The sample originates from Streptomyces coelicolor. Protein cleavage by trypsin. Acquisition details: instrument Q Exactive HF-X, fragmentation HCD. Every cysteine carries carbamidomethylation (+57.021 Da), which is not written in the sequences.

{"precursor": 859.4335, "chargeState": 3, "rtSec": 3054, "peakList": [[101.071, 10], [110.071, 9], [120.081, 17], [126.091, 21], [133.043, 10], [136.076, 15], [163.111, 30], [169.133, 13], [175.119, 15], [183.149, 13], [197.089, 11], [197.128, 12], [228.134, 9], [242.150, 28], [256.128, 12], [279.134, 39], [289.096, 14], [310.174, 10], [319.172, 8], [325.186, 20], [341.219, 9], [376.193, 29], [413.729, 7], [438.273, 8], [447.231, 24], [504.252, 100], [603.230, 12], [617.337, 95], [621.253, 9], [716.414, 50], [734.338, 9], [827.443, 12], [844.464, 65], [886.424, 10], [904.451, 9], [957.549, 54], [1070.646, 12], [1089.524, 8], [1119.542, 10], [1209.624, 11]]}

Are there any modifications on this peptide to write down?
Yes: acetylation on K8.

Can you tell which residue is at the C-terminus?
Arginine (R)

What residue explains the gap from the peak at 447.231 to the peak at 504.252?
Gap of 57.021 observed, consistent with residue mass 57.021 for glycine (G).

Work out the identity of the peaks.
{"y1": 175.119, "y3": 319.172, "y4": 376.193, "y5": 447.231, "y6": 504.252, "y7": 617.337, "y9": 844.464, "y10": 957.549, "b6": 621.253, "b7": 734.338, "b8": 904.451, "b10": 1089.524, "y9-NH3": 827.443, "y9-H2O(2+)": 413.729, "b3-H2O": 256.128, "internal QV": 228.134, "internal IQ": 242.150, "internal CGA": 289.096, "internal IQV": 341.219, "immonium Q": 101.071, "immonium K(ac)-NH3": 126.091, "immonium C(cam)": 133.043}

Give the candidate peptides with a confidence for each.
  SSVTDMLK(ac)NAECGAIIQVIGAGSGR	secure